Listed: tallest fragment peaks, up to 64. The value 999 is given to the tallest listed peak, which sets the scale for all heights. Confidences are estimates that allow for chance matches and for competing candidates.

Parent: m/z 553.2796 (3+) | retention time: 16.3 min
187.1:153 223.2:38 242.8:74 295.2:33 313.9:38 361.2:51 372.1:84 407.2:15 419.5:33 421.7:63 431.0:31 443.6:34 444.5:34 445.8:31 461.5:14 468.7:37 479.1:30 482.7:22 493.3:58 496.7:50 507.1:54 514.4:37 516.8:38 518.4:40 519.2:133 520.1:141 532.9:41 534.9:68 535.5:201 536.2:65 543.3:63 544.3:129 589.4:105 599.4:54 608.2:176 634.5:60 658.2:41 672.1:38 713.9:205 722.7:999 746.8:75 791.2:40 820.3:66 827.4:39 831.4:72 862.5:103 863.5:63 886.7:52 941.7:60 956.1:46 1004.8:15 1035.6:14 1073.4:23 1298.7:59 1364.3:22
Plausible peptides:
  TLGATPSKAEIASHQM[+15.9949] [99%]
PTMs: oxidation on M16; Formula: C69H116N20O25S; Theoretical neutral mass: 1656.8141 Da; Error: +1.7 ppm; Intensity explained: 46%; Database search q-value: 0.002; Source protein: Type II secretion system protein (FXB42_03750, A0A5D0WTF1); Organism: Acetobacterium wieringae; Measured neutral mass: 1656.817 Da; Termini: one end was not made by the enzyme; Residues the ladder does not order: G3-T5, P6-A9, E10-I11, H14-M16
Peak identities:
431.0	y3 +HQM[+15.9949]
518.4	y4 +S
589.4	y5 +A
295.2	y5++
831.4	y7 +EI
608.2	y11++
722.7	y14++ +GAT
520.1	y15+++ +L
827.4	b9
535.5	b11++ +EI
187.1	a2

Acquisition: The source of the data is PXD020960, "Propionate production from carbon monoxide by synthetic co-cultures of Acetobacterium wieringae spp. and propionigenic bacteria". The study's record names Acetobacterium wieringae and Anaerotignum neopropionicum DSM 3847. Conditions of this sample: strain: Acetobacterium wieringae strain JM + Anaerotignum neopropionicum DSM 3847; material: cell pellet; treatment: carbon monoxide with 20 mM acetate; medium: basal medium with 1 mM formate, 0.1 g/L yeast extract, 20 mM acetate, CO/N2/CO2 (50:30:20) headspace; time: day 15; extract: SDS lysate, in-gel trypsin digest; fraction: gel slice 4. enzyme=trypsin. Precursors were fragmented using CID; instrument: LTQ Orbitrap. The fragment scans are low resolution (about ±0.5 m/z).